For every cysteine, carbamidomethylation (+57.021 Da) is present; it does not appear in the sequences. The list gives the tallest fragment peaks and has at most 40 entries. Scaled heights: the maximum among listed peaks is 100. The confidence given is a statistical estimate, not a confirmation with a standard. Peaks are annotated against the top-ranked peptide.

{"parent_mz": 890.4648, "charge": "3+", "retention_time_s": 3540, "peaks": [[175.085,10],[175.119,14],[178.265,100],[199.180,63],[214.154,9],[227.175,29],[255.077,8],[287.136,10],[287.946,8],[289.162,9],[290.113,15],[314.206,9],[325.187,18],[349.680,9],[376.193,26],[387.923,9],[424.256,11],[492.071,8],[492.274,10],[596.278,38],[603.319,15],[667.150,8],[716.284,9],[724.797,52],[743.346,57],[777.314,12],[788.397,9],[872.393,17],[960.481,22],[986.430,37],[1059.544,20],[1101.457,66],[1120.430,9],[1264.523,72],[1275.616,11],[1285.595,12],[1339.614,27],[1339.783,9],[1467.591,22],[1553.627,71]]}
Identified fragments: 603.319: y5, 788.397: y7, 960.481: y9, 1059.544: y10, 287.136: b3, 1285.595: b12
Best match: TANLNEEVNKGDILVVATGQPEMVK
Conf.: very likely
Modified residues: none | Formula: C114H193N31O40S | Error: -0.6 ppm | Intensity explained: 9% | Cleavages seen: 6 of 24 | Stretches of unproven order: T1-N3, L4-D12, I13-V15, A17-T18, G19-Q20, P21-K25

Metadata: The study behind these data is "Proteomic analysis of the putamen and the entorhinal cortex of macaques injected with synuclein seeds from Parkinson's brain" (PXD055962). Recorded for this sample: organism: Papio (baboon). The proteins underwent trypsin digestion. For these measurements the instrument was Orbitrap Fusion Lumos and fragmentation was done by HCD.